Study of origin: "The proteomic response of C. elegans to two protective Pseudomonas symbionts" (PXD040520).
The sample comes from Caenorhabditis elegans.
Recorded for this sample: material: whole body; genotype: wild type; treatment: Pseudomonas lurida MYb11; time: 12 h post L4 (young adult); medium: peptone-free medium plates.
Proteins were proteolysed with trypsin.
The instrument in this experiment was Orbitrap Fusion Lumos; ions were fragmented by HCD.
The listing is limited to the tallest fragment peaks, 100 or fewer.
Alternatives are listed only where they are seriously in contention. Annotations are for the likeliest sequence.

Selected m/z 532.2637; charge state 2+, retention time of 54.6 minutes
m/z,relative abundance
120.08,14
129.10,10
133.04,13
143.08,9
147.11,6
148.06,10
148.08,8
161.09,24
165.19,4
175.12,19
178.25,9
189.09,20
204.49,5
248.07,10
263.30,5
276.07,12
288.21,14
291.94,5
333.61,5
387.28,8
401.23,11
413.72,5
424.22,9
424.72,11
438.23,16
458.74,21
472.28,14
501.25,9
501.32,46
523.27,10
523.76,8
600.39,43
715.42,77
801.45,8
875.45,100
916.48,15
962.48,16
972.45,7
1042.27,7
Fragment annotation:
  133.04 imm. C(cam)
  161.09 a2
  175.12 y1
  189.09 b2
  248.07 internal SC(+57.02)
  276.07 internal C(+57.02)D
  288.21 y2
  387.28 y3
  438.23 y7++
  501.32 y4
  600.39 y5
  715.42 y6
  875.45 y7
  962.48 y8
Best hit: TSC(+57.02)DVNVIR (confidence 0.99)
Modified residues: carbamidomethylation on C3
Monoisotopic mass: 1062.5128 Da
Precursor mass error: +0.1 ppm
Intensity explained: 65%
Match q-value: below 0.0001
From protein: Muscle M-line assembly protein unc-89 (unc-89, O01761)
Location: 5899-5907
Taxon: Caenorhabditis elegans
Order not shown by the fragments: none